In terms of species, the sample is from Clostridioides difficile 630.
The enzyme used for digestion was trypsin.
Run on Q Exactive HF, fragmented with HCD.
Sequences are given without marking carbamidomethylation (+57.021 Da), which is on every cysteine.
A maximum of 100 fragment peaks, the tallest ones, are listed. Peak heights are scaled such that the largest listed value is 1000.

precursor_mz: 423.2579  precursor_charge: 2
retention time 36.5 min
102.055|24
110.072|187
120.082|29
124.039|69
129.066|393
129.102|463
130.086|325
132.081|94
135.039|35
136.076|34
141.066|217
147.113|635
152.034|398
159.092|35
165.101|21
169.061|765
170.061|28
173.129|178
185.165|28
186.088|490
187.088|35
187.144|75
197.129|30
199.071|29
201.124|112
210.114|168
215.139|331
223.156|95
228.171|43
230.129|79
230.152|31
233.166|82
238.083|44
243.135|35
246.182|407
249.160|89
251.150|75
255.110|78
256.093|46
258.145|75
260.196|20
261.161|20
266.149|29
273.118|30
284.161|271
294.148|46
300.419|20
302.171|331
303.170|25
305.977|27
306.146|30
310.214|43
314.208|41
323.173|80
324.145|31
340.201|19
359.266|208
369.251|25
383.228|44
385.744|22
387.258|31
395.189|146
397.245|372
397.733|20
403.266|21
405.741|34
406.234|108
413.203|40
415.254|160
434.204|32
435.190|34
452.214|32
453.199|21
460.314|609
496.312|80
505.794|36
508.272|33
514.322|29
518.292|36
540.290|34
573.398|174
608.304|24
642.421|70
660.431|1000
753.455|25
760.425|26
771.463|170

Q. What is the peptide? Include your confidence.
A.
1) GQSITLVK (99%)

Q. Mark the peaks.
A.
* 129.102 = y(1)-H2O
* 130.086 = y(1)-NH3
* 147.113 = y(1)
* 169.061 = b(2)-NH3
* 173.129 = SI-CO internal
* 186.088 = b(2)
* 187.144 = IT-CO internal
* 197.129 = IT-H2O internal
* 201.124 = SI internal
* 215.139 = IT internal
* 228.171 = y(2)-H2O
* 246.182 = y(2)
* 255.110 = b(3)-H2O
* 256.093 = b(3)-NH3
* 273.118 = b(3)
* 284.161 = SIT-H2O internal
* 302.171 = SIT internal
* 314.208 = TLV internal
* 359.266 = y(3)
* 385.744 = y(7)-H2O(2+)
* 415.254 = SITL internal
* 460.314 = y(4)
* 573.398 = y(5)
* 642.421 = y(6)-H2O
* 660.431 = y(6)
* 771.463 = y(7)-NH3

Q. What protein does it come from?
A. ABC-type transport system, oligopeptide-family extracellular solute-binding protein (oppA, Q18A51), residues 202 to 209.

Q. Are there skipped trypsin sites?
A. None.

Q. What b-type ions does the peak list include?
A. b2 and b3.

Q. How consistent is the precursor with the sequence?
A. The theoretical m/z is 423.2582, which gives an error of -0.7 ppm.